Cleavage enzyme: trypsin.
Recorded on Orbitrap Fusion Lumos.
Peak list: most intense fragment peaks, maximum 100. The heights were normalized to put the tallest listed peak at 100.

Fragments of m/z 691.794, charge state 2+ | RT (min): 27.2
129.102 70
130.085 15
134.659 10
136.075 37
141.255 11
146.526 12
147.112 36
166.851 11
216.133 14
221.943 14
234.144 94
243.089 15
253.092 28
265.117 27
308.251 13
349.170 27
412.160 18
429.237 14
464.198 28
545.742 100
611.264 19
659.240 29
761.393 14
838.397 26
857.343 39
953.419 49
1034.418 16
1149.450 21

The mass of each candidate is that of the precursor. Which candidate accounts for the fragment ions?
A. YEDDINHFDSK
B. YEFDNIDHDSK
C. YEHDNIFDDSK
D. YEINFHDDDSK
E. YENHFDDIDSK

Best fit: C

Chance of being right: 99%
Assigned peaks: 545.74 y9++; 234.14 y2; 129.10 y1-H2O; 953.42 y8; 136.08 immonium Y; 147.11 y1; 659.24 b5; 464.20 y4; 253.09 int HD; 349.17 y3; 265.12 a2; 838.40 y7; 1149.45 b9; 611.26 y5; 412.16 b3-H2O; 1034.42 b8; 130.09 y1-NH3; 216.13 y2-H2O